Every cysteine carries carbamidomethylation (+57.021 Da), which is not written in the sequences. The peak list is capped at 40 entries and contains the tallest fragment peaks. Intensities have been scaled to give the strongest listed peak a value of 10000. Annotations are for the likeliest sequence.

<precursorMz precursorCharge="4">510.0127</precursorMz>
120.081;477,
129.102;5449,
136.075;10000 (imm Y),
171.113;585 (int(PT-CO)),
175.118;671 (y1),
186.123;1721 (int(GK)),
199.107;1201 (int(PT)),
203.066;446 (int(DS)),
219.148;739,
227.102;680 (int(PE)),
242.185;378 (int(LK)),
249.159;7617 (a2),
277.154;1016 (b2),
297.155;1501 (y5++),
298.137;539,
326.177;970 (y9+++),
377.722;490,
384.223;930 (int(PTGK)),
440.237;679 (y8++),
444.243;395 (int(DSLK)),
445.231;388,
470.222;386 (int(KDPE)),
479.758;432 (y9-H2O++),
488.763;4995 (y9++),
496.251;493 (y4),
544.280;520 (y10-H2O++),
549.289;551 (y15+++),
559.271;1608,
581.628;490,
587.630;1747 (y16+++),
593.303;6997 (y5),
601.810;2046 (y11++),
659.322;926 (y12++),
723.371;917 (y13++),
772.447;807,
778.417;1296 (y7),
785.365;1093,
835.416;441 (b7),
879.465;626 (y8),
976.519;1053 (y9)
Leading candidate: YIDSLKDPEPTGKPYSAR, 99%
Modifications: none; Chemical formula: C91H141N23O30; Calculated monoisotopic mass: 2036.0215 Da; Explained intensity: 81%; Bond coverage: 11 of 17; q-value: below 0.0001; From protein: fructose-bisphosphatase (AXG93_2015s1180, A0A176W444); Neutral mass: 2036.022 Da

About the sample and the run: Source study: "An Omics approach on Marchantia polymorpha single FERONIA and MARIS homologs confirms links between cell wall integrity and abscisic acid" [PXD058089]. This one is from Marchantia polymorpha. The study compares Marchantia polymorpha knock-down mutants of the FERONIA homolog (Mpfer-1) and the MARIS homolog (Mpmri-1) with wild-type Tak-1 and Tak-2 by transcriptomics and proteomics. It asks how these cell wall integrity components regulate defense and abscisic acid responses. Sample conditions: run type: fraction series; material: thallus with rhizoids; pooled conditions: Tak-1, Tak-2, Mpfer-1, Mpmri-1; extract: strong cation exchange fractionation; fraction: SCX fraction 8. Proteolysis: trypsin. Acquisition: HCD on Q Exactive Plus.